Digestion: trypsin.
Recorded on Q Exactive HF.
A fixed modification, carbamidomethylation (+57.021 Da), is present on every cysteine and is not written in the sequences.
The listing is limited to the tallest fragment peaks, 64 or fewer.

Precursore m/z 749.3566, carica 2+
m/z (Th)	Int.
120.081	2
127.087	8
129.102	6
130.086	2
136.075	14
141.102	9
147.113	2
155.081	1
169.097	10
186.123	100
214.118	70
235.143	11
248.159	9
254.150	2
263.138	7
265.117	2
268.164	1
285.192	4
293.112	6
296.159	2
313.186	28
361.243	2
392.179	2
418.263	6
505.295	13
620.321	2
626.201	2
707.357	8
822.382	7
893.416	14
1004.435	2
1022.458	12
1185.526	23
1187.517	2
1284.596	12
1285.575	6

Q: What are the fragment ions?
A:
| m/z | ion |
|---|---|
| 147.11 | y1 +K |
| 248.16 | y2 +T |
| 361.24 | y3 +L |
| 418.26 | y4 +G |
| 505.30 | y5 +S |
| 620.32 | y6 +D |
| 707.36 | y7 +S |
| 822.38 | y8 +D |
| 893.42 | y9 +A |
| 1022.46 | y10 +E |
| 1185.53 | y11 +Y |
| 1284.60 | y12 +V |
| 214.12 | b2 +NV |
| 313.19 | b3 +V |
| 129.10 | y1-H2O |
| 130.09 | y1-NH3 |
| 296.16 | b3-NH3 |
| 186.12 | a2 |
| 285.19 | a3 |
| 235.14 | VY-CO internal |
| 263.14 | VY internal |
| 265.12 | YE-CO internal |
| 293.11 | YE internal |
| 392.18 | VYE internal |
| 136.08 | imm. Y |

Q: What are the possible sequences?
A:
* NVVYEADSDSGLTK | 99%

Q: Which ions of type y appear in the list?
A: y1, y2, y3, y4, y5, y6, y7, y8, y9, y10, y11 and y12.

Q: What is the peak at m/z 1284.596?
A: m/z 1284.596 is identified as y12, representing the last 12 residues (VYEADSDSGLTK), charge 1+.

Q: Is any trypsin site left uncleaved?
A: No.